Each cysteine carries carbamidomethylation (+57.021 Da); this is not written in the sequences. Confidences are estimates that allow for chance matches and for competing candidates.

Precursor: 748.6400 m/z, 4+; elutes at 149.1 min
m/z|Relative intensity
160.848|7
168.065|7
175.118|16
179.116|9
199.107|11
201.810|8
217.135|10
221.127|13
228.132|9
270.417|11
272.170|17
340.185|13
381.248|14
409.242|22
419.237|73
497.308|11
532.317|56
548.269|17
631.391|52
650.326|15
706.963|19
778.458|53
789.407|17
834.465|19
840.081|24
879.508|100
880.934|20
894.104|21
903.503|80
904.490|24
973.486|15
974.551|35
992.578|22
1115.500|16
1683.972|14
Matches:
1. EPPLELKDTDAAVGDN[Deamidated]IGYITFVLFPR (confidence 85%)
Modifications: deamidation on N16; Theoretical neutral mass: 2990.5277 Da; Error: +1.1 ppm; Share of listed intensity explained: 50%; Bonds covered: 8 of 26; Protein match: Actin-related protein 2/3 complex subunit 2 (ARPC2, O15144); Residues: 204-230; Species: Homo sapiens; Order not fixed by the main ion series: E1-Y19
Peak annotations: 175.118 y1+; 272.170 y2+; 419.237 y3+; 532.317 y4+; 631.391 y5+; 778.458 y6+; 879.508 y7+; 992.578 y8+; 548.269 b5-H2O+; 199.107 a2+; 228.132 internal AVG; 340.185 internal PLE

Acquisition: The sample is from Homo sapiens. Recorded for this sample: material: monocyte culture supernatant (secretome); method: SDS-PAGE in-gel digest, nanoLC-MS/MS Q Exactive HCD, label-free. Peptides were produced with trypsin as the protease. Fragmentation by HCD.